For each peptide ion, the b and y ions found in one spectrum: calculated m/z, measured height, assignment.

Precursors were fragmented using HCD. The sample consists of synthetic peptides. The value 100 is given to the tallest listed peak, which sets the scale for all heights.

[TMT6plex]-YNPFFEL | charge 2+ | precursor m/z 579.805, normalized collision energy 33
132.102	9	y1
261.145	4	y2
393.234	8	b1
408.213	2	y3
507.276	100	b2
604.329	9	b3
751.398	60	b4
898.466	22	b5
1027.509	8	b6

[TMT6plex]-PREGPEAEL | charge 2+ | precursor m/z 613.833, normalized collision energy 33
132.102	7	y1
261.145	4	y2
332.182	2	y3
335.198	3	b4++
383.724	6	b5++
448.245	50	b6++
483.764	26	b7++
548.285	100	b8++
612.367	11	b3
615.298	5	y6
669.388	4	b4
895.484	9	b6
966.521	7	b7
1095.563	5	b8

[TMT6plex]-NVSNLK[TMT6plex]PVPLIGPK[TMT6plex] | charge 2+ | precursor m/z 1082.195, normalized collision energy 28
344.213	6	b1
376.276	15	y1
443.282	12	b2
473.328	48	y2
530.350	100	y3
643.434	21	y4
644.357	9	b4
655.913	13	b8++
757.441	24	b5
760.521	8	y10++
760.982	9	b10++
817.524	23	b11++
846.035	8	b12++
853.571	61	y6
861.058	11	y12++
910.592	11	y13++
1049.692	67	y8
1114.698	84	b6
1310.820	42	b8
1406.950	14	y9
1520.956	14	b10
1634.077	30	y11
1691.062	12	b12

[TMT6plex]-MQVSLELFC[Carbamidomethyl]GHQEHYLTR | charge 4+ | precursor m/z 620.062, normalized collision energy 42
175.119	32	y1
276.167	10	y2
361.211	43	b1
389.251	13	y3
489.269	100	b2
542.270	22	y8++
552.314	22	y4
588.338	48	b3
650.796	20	y10++
675.370	55	b4
689.373	33	y5
724.330	12	y11++
780.872	6	y12++
788.454	18	b5
818.416	21	y6
917.496	26	b6
946.474	35	y7
1083.533	7	y8
1140.554	14	y9
1300.585	8	y10

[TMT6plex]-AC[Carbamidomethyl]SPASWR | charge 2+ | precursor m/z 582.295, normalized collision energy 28
175.119	87	y1
301.207	35	b1
308.664	1	y5++
361.198	11	y2
448.230	6	y3
461.238	28	b2
519.267	4	y4
548.270	62	b3
616.320	29	y5
645.323	2	b4
703.352	24	y6
716.360	67	b5
803.392	100	b6
863.383	49	y7
989.471	26	b7

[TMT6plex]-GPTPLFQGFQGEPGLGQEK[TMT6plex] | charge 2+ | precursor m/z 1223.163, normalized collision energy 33
287.192	13	b1
376.276	35	y1
384.244	3	b2
485.292	45	b3
505.318	16	y2
633.377	8	y3
690.398	31	y4
695.429	24	b5
803.482	6	y5
842.497	21	b6
860.504	5	y6
957.557	100	y7
970.556	23	b7
981.020	4	y16++
1027.577	7	b8
1080.070	3	y18++
1086.599	5	y8
1143.621	18	y9
1174.646	9	b9
1271.679	6	y10
1302.704	10	b10
1359.726	4	b11
1418.748	3	y11
1475.769	9	y12
1488.768	22	b12
1603.828	3	y13
1755.927	1	b15
1961.033	2	y16

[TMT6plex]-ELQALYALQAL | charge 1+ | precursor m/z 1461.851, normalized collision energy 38
359.213	48	b1
472.297	37	b2
600.355	98	b3
671.393	100	b4
784.477	79	b5
947.540	45	b6
1018.577	30	b7
1131.661	7	b8

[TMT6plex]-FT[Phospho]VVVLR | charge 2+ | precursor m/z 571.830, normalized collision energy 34
175.119	98	y1
288.203	23	y2
377.239	31	b1
387.271	36	y3
486.340	27	y4
558.253	21	b2
585.408	100	y5
657.321	9	b3
756.389	25	b4
855.458	21	b5
968.542	9	b6

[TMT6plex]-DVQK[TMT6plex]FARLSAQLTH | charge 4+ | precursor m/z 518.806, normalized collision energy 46
156.077	100	y1
257.124	12	y2
345.197	16	b1
435.268	4	b7+++
444.266	7	b2
465.295	16	b4++
501.973	6	b9+++
525.652	7	b10+++
538.829	9	b5++
568.338	14	b11+++
572.324	4	b3
574.347	7	b6++
652.398	1	b7++
750.946	2	y11++
752.456	5	b9++
787.975	6	b10++
852.004	4	b11++

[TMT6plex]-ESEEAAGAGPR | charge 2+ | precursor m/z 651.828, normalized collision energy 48
175.119	42	y1
229.130	5	y5++
272.172	22	y2
300.167	3	y7++
329.193	18	y3
359.213	48	b1
400.230	14	y4
446.245	22	b2
457.252	20	y5
528.289	14	y6
575.287	51	b3
599.326	47	y7
704.330	100	b4
728.369	22	y8
775.367	66	b5
846.404	31	b6
857.411	6	y9
903.426	46	b7
944.443	29	y10
974.463	8	b8
1031.484	5	b9

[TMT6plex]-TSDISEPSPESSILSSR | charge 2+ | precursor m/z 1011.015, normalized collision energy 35
175.119	23	y1
262.151	5	y2
331.218	16	b1
349.183	8	y3
418.250	8	b2
462.267	9	y4
533.277	100	b3
575.351	4	y5
646.361	22	b4
662.383	4	y6
733.393	24	b5
749.415	22	y7
862.436	53	b6
878.458	1	y8
959.488	6	b7
975.511	13	y9
1046.520	20	b8
1062.543	5	y10
1143.573	2	b9
1159.595	78	y11
1272.616	5	b10
1288.638	10	y12
1375.670	25	y13
1446.680	5	b12
1488.754	38	y14
1559.764	1	b13
1603.781	4	y15
1690.813	9	y16
1846.912	7	b16

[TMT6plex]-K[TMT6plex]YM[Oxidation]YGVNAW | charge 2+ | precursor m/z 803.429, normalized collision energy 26
205.097	4	y1
276.134	4	y2
390.177	3	y3
530.799	4	b4++
559.309	8	b5++
587.428	7	b1
608.844	25	b6++
665.865	75	b7++
701.384	100	b8++
709.330	2	y6
750.491	4	b2
897.527	4	b3
1060.590	3	b4
1117.612	3	b5
1216.680	10	b6
1330.723	2	b7
1401.760	1	b8

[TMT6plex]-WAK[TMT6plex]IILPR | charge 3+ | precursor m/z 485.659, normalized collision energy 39
175.119	46	y1
272.172	37	y2
385.256	16	y3
416.250	20	b1
422.776	87	b3++
479.318	100	b4++
484.845	8	y6++
487.287	13	b2
498.340	22	y4
520.363	31	y7++
535.860	78	b5++
592.402	28	b6++
611.424	17	y5
844.545	3	b3
957.629	3	b4
1039.719	7	y7
1070.713	8	b5